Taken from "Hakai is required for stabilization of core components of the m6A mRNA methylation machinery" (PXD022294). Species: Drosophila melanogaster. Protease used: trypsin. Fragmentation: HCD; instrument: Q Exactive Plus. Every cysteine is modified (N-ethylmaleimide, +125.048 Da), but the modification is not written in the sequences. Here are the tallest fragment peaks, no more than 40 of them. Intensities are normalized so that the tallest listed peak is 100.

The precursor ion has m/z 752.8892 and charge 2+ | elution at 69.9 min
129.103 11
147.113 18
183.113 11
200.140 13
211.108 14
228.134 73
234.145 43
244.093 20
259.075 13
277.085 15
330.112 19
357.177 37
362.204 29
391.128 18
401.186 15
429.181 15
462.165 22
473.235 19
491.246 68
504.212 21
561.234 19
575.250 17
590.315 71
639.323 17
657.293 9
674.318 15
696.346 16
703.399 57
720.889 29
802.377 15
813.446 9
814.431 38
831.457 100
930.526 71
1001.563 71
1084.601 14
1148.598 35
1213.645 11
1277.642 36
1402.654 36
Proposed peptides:
#1 INEM(ox)AVQIVEQSK (high)
Modifications: oxidation on M4; Elemental formula: C63H109N17O23S; Calculated monoisotopic mass: 1503.7603 Da; Share of listed intensity explained: 90%; Bond coverage: 12 of 12; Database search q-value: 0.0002; Organism: Drosophila melanogaster; Measured neutral mass: 1503.764 Da; Residues the ladder does not order: none
Ions assigned: [(129.103, "y1-18"), (147.113, "y1"), (200.140, "a2"), (211.108, "b2-17"), (228.134, "b2"), (234.145, "y2"), (244.093, "internal NE"), (259.075, "internal EM(ox)-18"), (277.085, "internal EM(ox)"), (357.177, "b3"), (362.204, "y3"), (391.128, "internal NEM(ox)"), (462.165, "internal NEM(ox)A"), (473.235, "y4-18"), (491.246, "y4"), (504.212, "b4"), (575.250, "b5"), (590.315, "y5"), (639.323, "y11^2"), (657.293, "b6-17"), (674.318, "b6"), (696.346, "y12^2"), (703.399, "y6"), (720.889, "parent-64^2"), (802.377, "b7"), (813.446, "y7-18"), (814.431, "y7-17"), (831.457, "y7"), (930.526, "y8"), (1001.563, "y9"), (1084.601, "y10-64"), (1148.598, "y10"), (1213.645, "y11-64"), (1277.642, "y11")]